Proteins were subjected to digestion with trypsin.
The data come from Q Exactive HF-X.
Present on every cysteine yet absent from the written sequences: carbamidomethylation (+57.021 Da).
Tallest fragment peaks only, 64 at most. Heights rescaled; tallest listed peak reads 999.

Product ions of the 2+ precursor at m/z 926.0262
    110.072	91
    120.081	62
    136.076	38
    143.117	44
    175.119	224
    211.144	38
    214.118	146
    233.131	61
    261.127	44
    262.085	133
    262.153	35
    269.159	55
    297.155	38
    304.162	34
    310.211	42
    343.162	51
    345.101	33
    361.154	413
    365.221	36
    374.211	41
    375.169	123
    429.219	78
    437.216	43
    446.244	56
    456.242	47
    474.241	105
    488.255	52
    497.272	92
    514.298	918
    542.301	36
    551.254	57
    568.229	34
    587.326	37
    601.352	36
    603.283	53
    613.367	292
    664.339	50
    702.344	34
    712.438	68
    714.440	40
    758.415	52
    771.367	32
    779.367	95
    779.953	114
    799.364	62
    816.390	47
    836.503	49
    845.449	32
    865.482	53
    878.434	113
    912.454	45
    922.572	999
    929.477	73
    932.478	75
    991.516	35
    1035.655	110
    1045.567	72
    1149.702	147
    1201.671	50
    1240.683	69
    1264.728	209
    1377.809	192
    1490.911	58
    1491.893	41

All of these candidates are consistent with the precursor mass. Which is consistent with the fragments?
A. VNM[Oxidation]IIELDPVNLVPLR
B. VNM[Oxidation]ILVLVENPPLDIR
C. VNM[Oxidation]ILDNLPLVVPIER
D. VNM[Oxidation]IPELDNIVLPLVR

The answer is C.

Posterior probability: 99%
Explained peaks:
175.119	y(1)
211.144	internal-LP
214.118	b(2)
233.131	internal-M[Oxidation]I-CO
261.127	internal-M[Oxidation]I
262.085	internal-NM[Oxidation]
297.155	b(3)-CH4SO
304.162	y(2)
310.211	internal-PLV
343.162	internal-LDN
361.154	b(3)
374.211	internal-M[Oxidation]IL
375.169	internal-NM[Oxidation]I
446.244	a(4)
456.242	internal-ILDN
474.241	b(4)
488.255	internal-NM[Oxidation]IL
497.272	y(4)-NH3
514.298	y(4)
587.326	b(5)
613.367	y(5)
702.344	b(6)
712.438	y(6)
799.364	b(7)-NH3
816.390	b(7)
865.482	b(8)-CH4SO
912.454	b(8)-NH3
922.572	y(8)
929.477	b(8)
1035.655	y(9)
1149.702	y(10)
1264.728	y(11)
1377.809	y(12)